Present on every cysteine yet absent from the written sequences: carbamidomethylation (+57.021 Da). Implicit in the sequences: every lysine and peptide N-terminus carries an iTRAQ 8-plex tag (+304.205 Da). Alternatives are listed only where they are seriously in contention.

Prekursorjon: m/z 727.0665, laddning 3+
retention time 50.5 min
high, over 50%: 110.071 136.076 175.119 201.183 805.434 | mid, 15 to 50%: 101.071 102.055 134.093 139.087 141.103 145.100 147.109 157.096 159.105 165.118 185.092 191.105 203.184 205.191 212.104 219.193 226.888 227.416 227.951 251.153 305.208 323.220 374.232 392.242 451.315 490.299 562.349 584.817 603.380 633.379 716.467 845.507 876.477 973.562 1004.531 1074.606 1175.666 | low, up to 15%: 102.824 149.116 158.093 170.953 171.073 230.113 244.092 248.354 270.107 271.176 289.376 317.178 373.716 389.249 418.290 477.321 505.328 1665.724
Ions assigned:
- immonium Q, 101.071
- immonium E, 102.055
- y1-17, 158.093
- y1, 175.119
- int(AGD), 244.092
- y2-17, 271.176
- y3, 389.249
- b1, 392.242
- y4, 490.299
- b2, 505.328
- b3, 562.349
- y5, 603.380
- b4, 633.379
- y6, 716.467
- b6, 805.434
- y7, 845.507
- b7, 876.477
- y8, 973.562
- b8, 1004.531
- y9, 1074.606
- y10, 1175.666
Suggested sequence: SLGAGDAQTTQELLTTLR [99%]
Theoretical neutral mass: 2178.1799 Da; Precursor mass error: -1.0 ppm; Share of listed intensity explained: 42%

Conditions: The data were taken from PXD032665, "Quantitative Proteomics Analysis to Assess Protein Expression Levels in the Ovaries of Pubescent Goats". Sample from Capra hircus. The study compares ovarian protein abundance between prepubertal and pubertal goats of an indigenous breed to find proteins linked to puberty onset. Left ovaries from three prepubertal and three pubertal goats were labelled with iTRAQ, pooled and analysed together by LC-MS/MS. Cleavage enzyme: trypsin. Instrument: Q Exactive HF.